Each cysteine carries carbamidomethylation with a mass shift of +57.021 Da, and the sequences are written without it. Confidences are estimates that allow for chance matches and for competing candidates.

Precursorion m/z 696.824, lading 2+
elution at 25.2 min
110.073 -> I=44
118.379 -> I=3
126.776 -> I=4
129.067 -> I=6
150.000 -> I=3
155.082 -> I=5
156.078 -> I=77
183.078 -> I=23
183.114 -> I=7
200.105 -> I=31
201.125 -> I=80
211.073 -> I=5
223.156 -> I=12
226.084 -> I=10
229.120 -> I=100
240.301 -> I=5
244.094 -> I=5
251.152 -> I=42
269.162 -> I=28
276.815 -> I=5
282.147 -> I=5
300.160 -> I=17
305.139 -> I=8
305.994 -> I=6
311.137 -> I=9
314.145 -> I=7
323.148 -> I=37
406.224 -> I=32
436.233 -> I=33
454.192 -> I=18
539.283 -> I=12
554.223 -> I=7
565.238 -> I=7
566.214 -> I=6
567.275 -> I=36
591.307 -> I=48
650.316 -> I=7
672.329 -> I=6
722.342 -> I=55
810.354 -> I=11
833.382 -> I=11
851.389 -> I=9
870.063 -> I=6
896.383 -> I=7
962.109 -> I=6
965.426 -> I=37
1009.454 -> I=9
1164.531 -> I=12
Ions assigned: y1 156.078, y2 269.162, y3 406.224, y5 591.307, y6 722.342, y7 851.389, y8 965.426, y10 1164.531, b2 229.120, b3 300.160, y2-H2O 251.152, y7-H2O 833.382, b3-H2O 282.147, a2 201.125, internal-AQ 200.105, internal-NE-H2O 226.084, internal-NE 244.094, internal-GQH 323.148, internal-GQHI 436.233, internal-MGQH 454.192, imm(H) 110.073
Best candidate: VEAQNEMGQHIH
Certainty: near certain
Modifications: none | Elemental formula: C57H89N19O20S | Bond coverage: 9 of 11 | Protein's organism: Homo sapiens

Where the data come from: Species: Homo sapiens. Note that fragmentation was by HCD.